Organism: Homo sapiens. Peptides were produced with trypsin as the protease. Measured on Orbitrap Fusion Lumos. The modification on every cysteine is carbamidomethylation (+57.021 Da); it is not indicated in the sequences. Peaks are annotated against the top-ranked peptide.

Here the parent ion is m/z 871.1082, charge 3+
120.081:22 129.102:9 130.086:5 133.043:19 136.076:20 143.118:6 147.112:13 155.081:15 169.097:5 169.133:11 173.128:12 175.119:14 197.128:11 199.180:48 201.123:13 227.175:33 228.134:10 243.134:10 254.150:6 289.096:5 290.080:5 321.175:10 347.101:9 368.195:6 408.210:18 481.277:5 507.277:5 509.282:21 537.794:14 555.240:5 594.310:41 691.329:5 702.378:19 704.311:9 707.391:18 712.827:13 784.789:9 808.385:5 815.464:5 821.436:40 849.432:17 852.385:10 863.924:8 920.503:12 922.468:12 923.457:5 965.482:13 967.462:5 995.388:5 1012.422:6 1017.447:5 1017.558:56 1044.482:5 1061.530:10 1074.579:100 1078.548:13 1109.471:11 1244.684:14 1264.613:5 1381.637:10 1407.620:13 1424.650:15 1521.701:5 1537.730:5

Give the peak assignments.
- 1074.579: y11
- 1017.558: y10
- 199.180: a2
- 594.310: y6
- 821.436: y8
- 227.175: b2
- 509.282: y10++
- 133.043: Imm-C(cam)
- 408.210: y4
- 707.391: y7
- 1424.650: b12
- 155.081: internal GP
- 1244.684: y13
- 537.794: y11++
- 147.112: y1
- 1407.620: b12-NH3
- 201.123: internal IS
- 712.827: b12++
- 1078.548: b9
- 173.128: internal IS-CO
- 920.503: y9
- 169.133: internal PV-CO
- 197.128: internal PV
- 228.134: internal NI
- 243.134: internal LE
- 1061.530: b9-NH3
- 321.175: y3
- 129.102: y1-H2O
- 347.101: internal CEG
- 704.311: b12-NH3++
- 254.150: internal GPV
- 368.195: internal GPVN
- 290.080: internal CE
- 507.277: y5
- 130.086: y1-NH3
- 1537.730: b13
- 808.385: b7

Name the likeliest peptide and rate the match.
LLEGEEHR(+0.98)LCEGIGPVNISVSSSK
Match confidence: high, 90%
Other candidates: n/a